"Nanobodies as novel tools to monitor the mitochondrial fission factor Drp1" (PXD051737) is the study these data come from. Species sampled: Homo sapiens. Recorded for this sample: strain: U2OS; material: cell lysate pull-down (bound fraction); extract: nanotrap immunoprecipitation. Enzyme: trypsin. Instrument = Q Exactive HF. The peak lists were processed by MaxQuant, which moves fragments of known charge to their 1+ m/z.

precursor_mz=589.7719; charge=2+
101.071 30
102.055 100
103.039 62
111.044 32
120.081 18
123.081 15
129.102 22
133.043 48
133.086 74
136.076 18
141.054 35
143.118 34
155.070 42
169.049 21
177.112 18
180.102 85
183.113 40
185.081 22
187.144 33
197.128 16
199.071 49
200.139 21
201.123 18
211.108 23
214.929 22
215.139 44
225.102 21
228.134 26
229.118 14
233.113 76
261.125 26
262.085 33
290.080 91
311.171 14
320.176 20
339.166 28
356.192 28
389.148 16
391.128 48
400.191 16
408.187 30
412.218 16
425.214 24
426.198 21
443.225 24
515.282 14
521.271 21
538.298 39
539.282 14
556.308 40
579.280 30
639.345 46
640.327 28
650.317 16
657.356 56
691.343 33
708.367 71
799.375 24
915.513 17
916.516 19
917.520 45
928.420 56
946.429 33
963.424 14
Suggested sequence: QVQSLTC[+57.0215]EVD
Probability correct: 0.99
Alternative assignments: none close
Matched intensity: 40% | Cleavages seen: 6 of 9 | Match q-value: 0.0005 | Protein match: Vimentin (VIM, P08670) | Taxon: Homo sapiens | Precursor neutral mass: 1177.529 Da
Annotation: 102.06 E immonium; 233.11 y2; 928.42 b8-18; 657.36 b6; 133.04 C(cam) immonium; 391.13 TC[+57.0215]E internal; 639.35 b6-18; 556.31 b5; 538.30 b5-18; 946.43 b8; 101.07 a1; 640.33 b6-17; 356.19 b3; 339.17 b3-17; 228.13 b2; 443.23 b4; 799.38 b7-18; 425.21 b4-18; 211.11 b2-17; 426.20 b4-17; 200.14 a2; 389.15 C[+57.0215]EV internal; 539.28 b5-17